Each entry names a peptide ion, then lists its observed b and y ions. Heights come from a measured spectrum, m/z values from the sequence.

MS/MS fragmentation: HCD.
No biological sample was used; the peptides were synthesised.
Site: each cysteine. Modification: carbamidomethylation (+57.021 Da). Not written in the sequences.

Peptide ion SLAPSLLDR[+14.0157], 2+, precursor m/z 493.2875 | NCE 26
- 189.135 : 4 y1
- 201.123 : 54 b2
- 272.160 : 19 b3
- 304.162 : 2 y2
- 357.711 : 100 y6++
- 369.213 : 1 b4
- 393.229 : 32 y7++
- 417.246 : 7 y3
- 530.330 : 5 y4
- 617.362 : 15 y5
- 714.414 : 81 y6
- 785.452 : 32 y7

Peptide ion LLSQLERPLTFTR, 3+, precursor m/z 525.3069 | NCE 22
- 227.175 : 19 b2
- 314.207 : 2 b3
- 420.751 : 1 b7++
- 445.764 : 2 y7++
- 510.285 : 8 y8++
- 566.827 : 9 y9++
- 630.857 : 7 y10++
- 674.373 : 100 y11++
- 730.915 : 11 y12++
- 734.420 : 1 y6

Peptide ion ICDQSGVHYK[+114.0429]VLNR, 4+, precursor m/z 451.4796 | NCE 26
- 175.119 : 11 y1
- 201.627 : 3 y3++
- 251.161 : 4 y4++
- 274.122 : 41 b2
- 289.162 : 39 y2
- 348.530 : 3 y7+++
- 389.149 : 13 b3
- 402.246 : 92 y3
- 434.868 : 8 b10+++
- 449.198 : 4 b8++
- 453.761 : 7 y6++
- 467.891 : 5 b11+++
- 501.314 : 37 y4
- 505.586 : 4 b12+++
- 510.599 : 3 y12+++
- 517.208 : 13 b4
- 522.291 : 42 y7++
- 563.942 : 100 y13+++
- 571.825 : 36 y8++
- 600.336 : 72 y9++
- 643.852 : 89 y10++
- 651.798 : 4 b10++
- 701.333 : 4 b11++
- 707.881 : 14 y11++
- 743.452 : 8 y5
- 765.395 : 17 y12++
- 906.516 : 13 y6